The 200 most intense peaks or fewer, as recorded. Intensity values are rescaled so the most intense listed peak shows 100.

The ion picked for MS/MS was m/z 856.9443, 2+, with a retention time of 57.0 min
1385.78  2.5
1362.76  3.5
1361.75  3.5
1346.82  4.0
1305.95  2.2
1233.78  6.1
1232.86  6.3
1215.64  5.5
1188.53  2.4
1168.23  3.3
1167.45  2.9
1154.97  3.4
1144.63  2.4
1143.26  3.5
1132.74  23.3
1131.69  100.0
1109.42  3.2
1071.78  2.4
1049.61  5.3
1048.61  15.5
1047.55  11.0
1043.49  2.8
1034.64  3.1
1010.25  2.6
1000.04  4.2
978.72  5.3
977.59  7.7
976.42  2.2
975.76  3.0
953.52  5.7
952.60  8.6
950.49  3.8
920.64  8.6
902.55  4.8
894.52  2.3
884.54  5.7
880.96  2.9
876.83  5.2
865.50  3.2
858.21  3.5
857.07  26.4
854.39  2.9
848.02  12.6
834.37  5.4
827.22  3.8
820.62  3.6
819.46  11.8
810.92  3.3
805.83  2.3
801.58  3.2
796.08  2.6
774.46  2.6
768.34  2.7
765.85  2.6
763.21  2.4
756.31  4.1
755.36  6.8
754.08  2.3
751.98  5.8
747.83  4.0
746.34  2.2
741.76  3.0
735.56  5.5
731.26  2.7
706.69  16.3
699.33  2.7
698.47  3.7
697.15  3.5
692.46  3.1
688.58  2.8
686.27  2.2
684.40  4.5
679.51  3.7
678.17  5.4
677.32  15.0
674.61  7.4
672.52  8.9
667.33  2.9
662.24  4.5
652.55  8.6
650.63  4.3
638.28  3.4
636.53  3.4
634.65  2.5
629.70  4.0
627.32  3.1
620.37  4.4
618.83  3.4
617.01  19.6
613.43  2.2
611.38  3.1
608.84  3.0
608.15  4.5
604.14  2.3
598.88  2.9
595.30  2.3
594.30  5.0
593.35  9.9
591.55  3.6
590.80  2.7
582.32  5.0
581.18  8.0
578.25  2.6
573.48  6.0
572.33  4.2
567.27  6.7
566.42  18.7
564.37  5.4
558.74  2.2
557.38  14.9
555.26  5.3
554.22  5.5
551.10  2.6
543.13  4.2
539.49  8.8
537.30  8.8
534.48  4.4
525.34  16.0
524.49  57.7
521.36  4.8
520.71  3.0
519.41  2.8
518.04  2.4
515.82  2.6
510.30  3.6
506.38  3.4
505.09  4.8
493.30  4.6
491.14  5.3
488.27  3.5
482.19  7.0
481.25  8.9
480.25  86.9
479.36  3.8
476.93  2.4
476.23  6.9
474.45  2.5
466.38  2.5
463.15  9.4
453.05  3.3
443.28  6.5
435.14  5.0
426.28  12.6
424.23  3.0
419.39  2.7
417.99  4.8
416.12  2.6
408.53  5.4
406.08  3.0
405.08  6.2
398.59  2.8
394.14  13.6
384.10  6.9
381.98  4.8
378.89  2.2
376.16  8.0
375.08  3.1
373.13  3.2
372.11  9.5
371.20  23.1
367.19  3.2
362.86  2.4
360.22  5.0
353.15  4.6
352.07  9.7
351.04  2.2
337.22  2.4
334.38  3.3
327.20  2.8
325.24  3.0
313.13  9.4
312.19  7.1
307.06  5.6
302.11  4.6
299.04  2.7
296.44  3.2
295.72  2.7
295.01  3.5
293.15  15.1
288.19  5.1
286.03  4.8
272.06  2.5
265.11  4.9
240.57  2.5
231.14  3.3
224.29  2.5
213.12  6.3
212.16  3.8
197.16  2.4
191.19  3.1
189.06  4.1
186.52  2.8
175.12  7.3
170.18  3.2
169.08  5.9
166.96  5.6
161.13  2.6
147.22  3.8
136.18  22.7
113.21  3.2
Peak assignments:
- y1 +R, 175.12
- y2 +H, 312.19
- y4 +PA, 480.25
- y5 +L, 593.35
- y7 +IL, 819.46
- y8 +T, 920.64
- y9 +G, 977.59
- y10 +G, 1034.64
- y11 +P, 1131.69
- y11^2, 566.42
- y12^2 +T, 617.01
- y13 +E, 1361.75
- b2 +GM, 189.06
- b3 +Y, 352.07
- y8-H2O, 902.55
- y11-H2O^2, 557.38
- y13-H2O^2, 672.52
- b4-H2O, 463.15
- a5, 554.22
- p-H2O^2, 848.02
- Imm-Y, 136.18
- y5 M+1, 594.30
- y7 M+1, 820.62
- y9 M+1, 978.72
- y11 M+1, 1132.74
- y13 M+1, 1362.76
Best candidate: GMYETPGGTILLPAHR
Estimated confidence: almost certain
PTMs: none
Precursor error: +1.4 ppm
Cleavages seen: 12 of 15
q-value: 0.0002
Source protein: Argininosuccinate synthase (argG, A0A1S1P3R3)
Position in protein: 282-297
Protein's organism: Methylorubrum extorquens
Order not shown by the fragments: G1-M2, P13-A14

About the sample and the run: Sample organism: Methylorubrum extorquens PA1. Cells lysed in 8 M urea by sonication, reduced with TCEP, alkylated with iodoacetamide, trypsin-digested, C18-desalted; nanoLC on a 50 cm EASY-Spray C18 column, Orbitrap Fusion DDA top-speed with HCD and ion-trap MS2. Sample conditions: strain: PA1; material: bacterial cells. Peptides were generated by digestion with trypsin. Data were collected with HCD fragmentation on Orbitrap Fusion. Fragment masses are of low resolution, good to about 0.5 m/z.